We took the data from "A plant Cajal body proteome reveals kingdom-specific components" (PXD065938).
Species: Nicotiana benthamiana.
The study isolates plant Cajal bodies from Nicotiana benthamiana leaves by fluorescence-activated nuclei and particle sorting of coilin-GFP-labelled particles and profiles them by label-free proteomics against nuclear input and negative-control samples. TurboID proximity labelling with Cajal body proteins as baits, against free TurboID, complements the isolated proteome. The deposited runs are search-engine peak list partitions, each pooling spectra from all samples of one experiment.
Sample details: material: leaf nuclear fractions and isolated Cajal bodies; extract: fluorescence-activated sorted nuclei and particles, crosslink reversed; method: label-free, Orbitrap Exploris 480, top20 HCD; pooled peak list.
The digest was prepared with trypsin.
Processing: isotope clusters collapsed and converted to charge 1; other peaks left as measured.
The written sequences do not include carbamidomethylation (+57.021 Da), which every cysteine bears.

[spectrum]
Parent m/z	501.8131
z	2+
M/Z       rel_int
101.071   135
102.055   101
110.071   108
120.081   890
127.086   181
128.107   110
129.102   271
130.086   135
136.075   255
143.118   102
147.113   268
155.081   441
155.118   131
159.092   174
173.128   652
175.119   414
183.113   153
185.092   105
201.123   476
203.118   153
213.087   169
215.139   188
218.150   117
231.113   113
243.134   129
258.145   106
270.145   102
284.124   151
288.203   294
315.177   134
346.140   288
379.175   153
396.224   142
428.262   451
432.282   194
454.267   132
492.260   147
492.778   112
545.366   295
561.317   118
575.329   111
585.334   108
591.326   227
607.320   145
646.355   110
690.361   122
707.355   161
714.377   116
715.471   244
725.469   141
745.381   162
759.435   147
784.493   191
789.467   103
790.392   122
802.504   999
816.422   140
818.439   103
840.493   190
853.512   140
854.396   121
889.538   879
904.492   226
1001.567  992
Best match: LSSGLLTIAK, 99%
PTMs: none; Molecular formula: C45H83N11O14; Backbone bonds with an ion: 7 of 9; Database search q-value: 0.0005
Peak identities: 129.102: y1-H2O; 130.086: y1-NH3; 147.113: y1; 173.128: a2; 183.113: b2-H2O; 201.123: b2; 218.150: y2; 258.145: internal SGL; 270.145: b3-H2O; 432.282: y4; 545.366: y5; 715.471: y7; 784.493: y8-H2O; 802.504: y8; 889.538: y9